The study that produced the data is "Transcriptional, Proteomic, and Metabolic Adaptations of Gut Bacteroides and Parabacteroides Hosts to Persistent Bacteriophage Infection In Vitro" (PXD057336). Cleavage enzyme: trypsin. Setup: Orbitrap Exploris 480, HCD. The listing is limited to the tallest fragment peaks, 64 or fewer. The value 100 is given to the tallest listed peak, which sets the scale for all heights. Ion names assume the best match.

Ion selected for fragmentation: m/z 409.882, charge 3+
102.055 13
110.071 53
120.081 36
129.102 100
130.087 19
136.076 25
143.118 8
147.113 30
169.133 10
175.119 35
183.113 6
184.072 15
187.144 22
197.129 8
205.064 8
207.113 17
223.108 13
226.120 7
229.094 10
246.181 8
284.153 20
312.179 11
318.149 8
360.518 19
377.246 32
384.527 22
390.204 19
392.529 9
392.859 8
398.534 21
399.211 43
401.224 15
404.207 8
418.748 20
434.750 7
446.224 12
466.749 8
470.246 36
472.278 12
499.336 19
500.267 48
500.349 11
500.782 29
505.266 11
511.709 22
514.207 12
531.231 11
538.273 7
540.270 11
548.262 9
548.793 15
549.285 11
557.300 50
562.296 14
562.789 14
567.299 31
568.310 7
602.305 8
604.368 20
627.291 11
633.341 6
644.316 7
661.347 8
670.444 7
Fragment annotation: y1 = 175.119; y2 = 312.179; y3 = 399.211; y4 = 470.246; y5 = 567.299; y5++ = 284.153; y7++ = 418.748; y9++ = 557.300; b2 = 229.094; b4 = 548.262; b5 = 661.347; y5-H2O = 549.285; y9-NH3++ = 548.793; b4-NH3 = 531.231; b5-NH3 = 644.316; p-NH3+++ = 404.207; imm(H) = 110.071; imm(Y) = 136.076
Leading candidate: NNYRLPASHR (99%)
Modifications: none
Molecular formula: C52H82N20O15
Bond coverage: 9 of 9
Observed mass: 1226.624 Da